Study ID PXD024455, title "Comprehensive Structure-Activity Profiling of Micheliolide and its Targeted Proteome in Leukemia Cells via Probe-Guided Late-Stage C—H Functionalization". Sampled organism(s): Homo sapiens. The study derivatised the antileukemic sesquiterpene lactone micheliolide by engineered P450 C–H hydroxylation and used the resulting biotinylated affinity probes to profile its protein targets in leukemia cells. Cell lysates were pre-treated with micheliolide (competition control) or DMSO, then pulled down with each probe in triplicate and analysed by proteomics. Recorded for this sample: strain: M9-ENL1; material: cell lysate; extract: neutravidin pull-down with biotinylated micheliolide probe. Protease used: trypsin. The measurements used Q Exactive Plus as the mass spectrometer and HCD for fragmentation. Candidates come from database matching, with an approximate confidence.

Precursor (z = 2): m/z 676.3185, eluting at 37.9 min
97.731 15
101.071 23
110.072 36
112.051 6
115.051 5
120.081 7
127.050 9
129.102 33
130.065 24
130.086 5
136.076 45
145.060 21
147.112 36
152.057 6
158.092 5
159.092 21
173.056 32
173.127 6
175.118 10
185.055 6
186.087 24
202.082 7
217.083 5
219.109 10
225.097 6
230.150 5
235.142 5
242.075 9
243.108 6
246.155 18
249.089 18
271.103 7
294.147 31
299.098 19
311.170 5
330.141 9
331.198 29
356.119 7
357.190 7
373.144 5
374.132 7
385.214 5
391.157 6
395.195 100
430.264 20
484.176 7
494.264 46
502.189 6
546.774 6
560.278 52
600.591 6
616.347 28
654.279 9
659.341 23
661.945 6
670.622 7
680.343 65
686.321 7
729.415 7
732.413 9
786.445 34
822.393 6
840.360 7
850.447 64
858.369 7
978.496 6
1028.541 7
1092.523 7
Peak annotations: 395.195: y3, 680.343: y5, 850.447: y7, 494.264: y4, 147.112: y1, 786.445: y7-CH4SO, 129.102: y1-H2O, 173.056: b2, 294.147: y2, 331.198: y3-CH4SO, 616.347: y5-CH4SO, 186.087: internal GQ, 101.071: Q immonium, 145.060: a2, 159.092: W immonium, 430.264: y4-CH4SO, 299.098: b4-H2O, 249.089: internal TM(+15.99), 654.279: b8-H2O, 242.075: b3-H2O, 330.141: internal SGGQ, 858.369: b9, 202.082: internal SGG, 357.190: internal GLW, 374.132: b5, 484.176: b6-H2O, 356.119: b5-H2O, 840.360: b9-H2O, 243.108: internal GGQ, 502.189: b6, 978.496: y8, 546.774: y10^2, 130.086: y1-NH3, 158.092: internal GQ-CO, 230.150: y2-CH4SO, 115.051: internal GG
Proposed sequence: GDSGGQGLWVTM(+15.99)K (99%)
PTMs: oxidation on M12 | Chemical formula: C57H90N16O20S | Calculated mass: 1350.6238 Da | Intensity explained: 67%